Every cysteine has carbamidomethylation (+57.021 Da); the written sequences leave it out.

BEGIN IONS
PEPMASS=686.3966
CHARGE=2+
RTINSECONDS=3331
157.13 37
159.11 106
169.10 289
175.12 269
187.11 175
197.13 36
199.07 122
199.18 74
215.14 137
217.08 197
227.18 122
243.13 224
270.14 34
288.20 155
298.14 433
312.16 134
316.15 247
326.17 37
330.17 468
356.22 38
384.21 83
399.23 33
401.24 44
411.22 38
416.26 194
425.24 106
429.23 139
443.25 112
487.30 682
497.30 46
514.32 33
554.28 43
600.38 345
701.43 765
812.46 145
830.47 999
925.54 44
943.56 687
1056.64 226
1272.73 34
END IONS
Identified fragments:
y1	175.12
y2	288.20
y3	416.26
y4	487.30
y5	600.38
y6	701.43
y7	830.47
y8	943.56
y9	1056.64
y11	1272.73
b2	187.11
b3	316.15
b4	429.23
y3-17	399.23
y7-18	812.46
y8-18	925.54
b2-18	169.10
b3-18	298.14
b4-18	411.22
a2	159.11
a4	401.24
internal-TL-18	197.13
internal-SE-18	199.07
internal-LL-28	199.18
internal-TL	215.14
internal-SE	217.08
internal-LL	227.18
internal-EL	243.13
internal-SEL-18	312.16
internal-SEL	330.17
internal-ELL	356.22
internal-SELL	443.25
Possible peptides:
#1 VSELLETLAQLR, confident, 99%
PTMs: none
Formula: C60H106N16O20
Calculated monoisotopic mass: 1370.7769 Da
Share of listed intensity explained: 95%
Bond coverage: 11 of 11
Organism: Homo sapiens

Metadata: Organism(s): Homo sapiens. For these spectra the fragmentation method was HCD.